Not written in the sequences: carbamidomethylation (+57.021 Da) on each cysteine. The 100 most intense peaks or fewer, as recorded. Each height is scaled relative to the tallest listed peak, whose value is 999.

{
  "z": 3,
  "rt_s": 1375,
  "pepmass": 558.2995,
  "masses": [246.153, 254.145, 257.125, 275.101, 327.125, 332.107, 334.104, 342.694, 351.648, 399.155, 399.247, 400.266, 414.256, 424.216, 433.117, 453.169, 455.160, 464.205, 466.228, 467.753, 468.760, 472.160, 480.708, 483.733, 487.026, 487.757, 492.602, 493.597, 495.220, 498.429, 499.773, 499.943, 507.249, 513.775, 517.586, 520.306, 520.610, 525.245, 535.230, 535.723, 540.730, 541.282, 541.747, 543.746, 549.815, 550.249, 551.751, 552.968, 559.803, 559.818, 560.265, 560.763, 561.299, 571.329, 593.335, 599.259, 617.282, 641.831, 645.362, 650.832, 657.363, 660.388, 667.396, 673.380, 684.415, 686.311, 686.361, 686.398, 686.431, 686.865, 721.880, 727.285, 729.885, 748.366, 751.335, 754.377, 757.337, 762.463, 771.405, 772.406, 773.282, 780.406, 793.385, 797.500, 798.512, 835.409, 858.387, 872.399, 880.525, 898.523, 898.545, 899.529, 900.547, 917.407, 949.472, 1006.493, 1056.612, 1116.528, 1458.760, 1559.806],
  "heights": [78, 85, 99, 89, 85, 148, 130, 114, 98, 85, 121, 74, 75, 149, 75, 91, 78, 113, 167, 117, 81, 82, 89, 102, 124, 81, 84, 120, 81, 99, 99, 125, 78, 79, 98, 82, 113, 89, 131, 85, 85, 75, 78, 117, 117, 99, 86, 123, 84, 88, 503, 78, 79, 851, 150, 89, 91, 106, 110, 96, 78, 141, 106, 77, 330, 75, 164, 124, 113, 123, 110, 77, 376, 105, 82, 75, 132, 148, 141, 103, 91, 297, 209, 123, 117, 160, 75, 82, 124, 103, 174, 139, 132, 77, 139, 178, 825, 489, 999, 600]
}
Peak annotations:
mz,ion
400.266,y3 +KPR
571.329,y5 +GN
684.415,y6 +I
797.500,y7 +L
399.247,y7++
898.545,y8 +T
1056.612,y10 +SA
593.335,y11++ +Q(deam)
686.361,y13++ +AD
1458.760,y14 +S
729.885,y14++
1559.806,y15 +T
780.406,y15++
617.282,b6
667.396,y6-NH3
880.525,y8-H2O
520.306,y10-NH3++
641.831,y12-H2O++
771.405,y15-H2O++
599.259,b6-H2O
686.311,b7-H2O
757.337,b8-H2O
858.387,b9-H2O
332.107,int DQ(deam)S
686.865,y13++ M+1
Best hit: ITSADQ(deam)SATLIGNKPR
Confidence: 99%
PTMs: deamidation on Q6
Formula: C70H121N21O26
Mass error: -1.5 ppm
Explained intensity: 43%
Bonds covered: 10 of 15
Measured neutral mass: 1671.877 Da
Order not fixed by the main ion series: A4-D5, S7-A8, G12-N13, K14-R16

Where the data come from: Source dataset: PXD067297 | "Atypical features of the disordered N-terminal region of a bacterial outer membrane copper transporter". Sample species: Caulobacter vibrioides NA1000. Recorded for this sample: strain: NA1000; medium: PYE. Peptides were generated by digestion with trypsin. Data acquired on timsTOF Pro.